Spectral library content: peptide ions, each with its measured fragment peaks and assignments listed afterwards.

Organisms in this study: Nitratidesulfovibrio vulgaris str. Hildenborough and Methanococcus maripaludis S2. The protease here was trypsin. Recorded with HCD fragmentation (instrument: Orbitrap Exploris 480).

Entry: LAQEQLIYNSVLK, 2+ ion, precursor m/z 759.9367
101.071 44 immonium Q
110.072 8
120.081 16
129.103 31 y1-H2O
130.087 8 y1-NH3
136.076 10 immonium Y
147.113 21 y1
157.134 24 a2
169.134 10
175.120 14
185.129 25 b2
197.129 8
200.104 15 internal AQ
258.110 24 internal QE
260.198 21 y2
313.187 26 b3
331.222 14
369.141 28
386.168 13 internal QEQ
442.232 17 b4
446.299 13 y4
482.225 14
560.345 27 y5
570.291 16 b5
595.315 9
658.867 35 y11-H2O++
683.376 16 b6
723.407 100 y6
742.372 8
750.900 12
836.492 79 y7
938.019 13
949.577 66 y8
993.488 9
1060.608 18 y9-NH3
1077.635 48 y9
1188.654 9
1206.679 55 y10
1317.712 11 y11-NH3
1334.739 9 y11
How sure: 0.99

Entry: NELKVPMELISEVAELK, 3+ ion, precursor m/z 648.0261
102.055 8 immonium E
129.103 8 y1-H2O
199.181 6
216.098 10 a2
217.083 6 internal SE
226.084 4 b2-H2O
242.187 5 y2-H2O
244.093 17 b2
260.198 11 y2
316.152 4 internal SEV
341.201 4 b6++
341.256 4 internal LKV
357.177 9 b3
358.145 6 internal PME
371.230 6 y3-H2O
389.240 5 y3
460.277 14 y4
468.245 4 b4-NH3
471.236 15
485.272 4 b4
516.231 8
527.785 6 b9++
559.345 18 y5
567.317 5 b5-NH3
584.341 22 b5
585.327 8
629.317 5
670.387 4
688.388 17 y6
698.391 11
775.422 100 y7
811.475 7
812.446 8
888.507 33 y8
924.467 4
941.480 34 b8
1001.592 10 y9
1054.563 28 b9
1358.737 4 y12
1359.720 5
How sure: 0.99